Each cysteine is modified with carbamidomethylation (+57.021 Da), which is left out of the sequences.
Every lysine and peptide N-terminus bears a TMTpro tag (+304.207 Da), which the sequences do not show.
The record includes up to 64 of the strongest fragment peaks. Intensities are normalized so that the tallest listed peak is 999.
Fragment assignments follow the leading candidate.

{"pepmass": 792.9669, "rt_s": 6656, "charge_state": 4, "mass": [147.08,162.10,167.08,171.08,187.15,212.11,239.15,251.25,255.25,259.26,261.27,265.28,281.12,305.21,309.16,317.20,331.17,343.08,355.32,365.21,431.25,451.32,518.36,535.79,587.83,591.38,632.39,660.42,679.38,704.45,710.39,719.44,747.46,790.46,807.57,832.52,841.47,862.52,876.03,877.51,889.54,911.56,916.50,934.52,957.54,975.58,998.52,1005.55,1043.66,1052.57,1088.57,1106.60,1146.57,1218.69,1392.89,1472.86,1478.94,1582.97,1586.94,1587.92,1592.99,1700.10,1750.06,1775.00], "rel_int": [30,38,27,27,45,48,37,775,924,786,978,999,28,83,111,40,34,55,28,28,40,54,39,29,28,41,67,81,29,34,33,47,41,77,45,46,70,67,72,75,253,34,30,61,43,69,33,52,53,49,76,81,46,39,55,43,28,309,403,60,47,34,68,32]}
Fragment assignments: 889.54: y6; 305.21: cleaved tag; 1106.60: b9; 790.46: b5; 1088.57: b9-H2O; 877.51: b6; 876.03: y12^2; 975.58: y14^2; 632.39: b3; 934.52: b7; 1392.89: y8; 451.32: y1; 1005.55: b8; 1592.99: y10; 832.52: y11^2; 911.56: y13^2; 916.50: b7-H2O
Putative peptide: VIDGTSGATLQASALSAKPGGQVK - 0.90
Modified residues: only the fixed ones
Formula: C120[13C]21H241N31[15N]6O43
Calculated monoisotopic mass: 3167.8336 Da
Explained intensity: 15%
Bond coverage: 14 of 23
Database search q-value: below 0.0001
Protein match: Dual E2 ubiquitin-conjugating enzyme/E3 ubiquitin-protein ligase BIRC6 (Birc6, A0A9J7GBH6)
Species: Cricetulus griseus

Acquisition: The sample material stems from Cricetulus griseus. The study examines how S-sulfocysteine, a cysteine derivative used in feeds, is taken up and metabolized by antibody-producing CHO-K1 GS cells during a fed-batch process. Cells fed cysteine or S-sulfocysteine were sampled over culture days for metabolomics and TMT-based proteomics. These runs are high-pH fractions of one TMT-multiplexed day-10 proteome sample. Sample conditions: run type: fraction series; strain: CHO-K1 GS; material: cells; extract: tryptic peptides, high pH reversed-phase fraction; fraction: fraction 4. Enzymatic digestion was performed using trypsin. The data come from timsTOF Pro.